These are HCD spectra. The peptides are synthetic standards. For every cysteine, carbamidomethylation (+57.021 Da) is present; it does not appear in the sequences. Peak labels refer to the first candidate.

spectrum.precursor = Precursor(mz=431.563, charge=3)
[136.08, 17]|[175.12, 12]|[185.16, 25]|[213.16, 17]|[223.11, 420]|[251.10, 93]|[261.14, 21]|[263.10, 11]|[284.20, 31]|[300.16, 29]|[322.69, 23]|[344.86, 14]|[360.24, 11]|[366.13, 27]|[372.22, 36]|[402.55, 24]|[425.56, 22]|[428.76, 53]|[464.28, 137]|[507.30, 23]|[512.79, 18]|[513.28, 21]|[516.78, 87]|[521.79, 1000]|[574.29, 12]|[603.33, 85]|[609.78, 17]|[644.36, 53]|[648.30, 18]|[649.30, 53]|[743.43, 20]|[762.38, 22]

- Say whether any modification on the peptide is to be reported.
  No, nothing to report.

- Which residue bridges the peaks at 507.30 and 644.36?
  Delta = 137.06; match: histidine (H) (residue mass 137.06).

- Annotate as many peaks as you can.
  [(521.79, "y_9++"), (223.11, "a_2+"), (464.28, "y_8++"), (251.10, "b_2+"), (603.33, "y_10++"), (644.36, "y_5+"), (428.76, "y_7++"), (372.22, "y_6++"), (284.20, "internal ALV"), (300.16, "internal DAL"), (366.13, "b_3+"), (185.16, "internal LV-CO"), (402.55, "y_10+++"), (322.69, "y_5++"), (507.30, "y_4+"), (425.56, "prec-H2O+++"), (513.28, "y_9-NH3++"), (743.43, "y_6+"), (512.79, "y_9-H2O++"), (136.08, "Y immonium"), (213.16, "internal LV"), (175.12, "y_1+"), (360.24, "y_3+")]

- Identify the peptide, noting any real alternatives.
  SYDALVHFGKR - 99%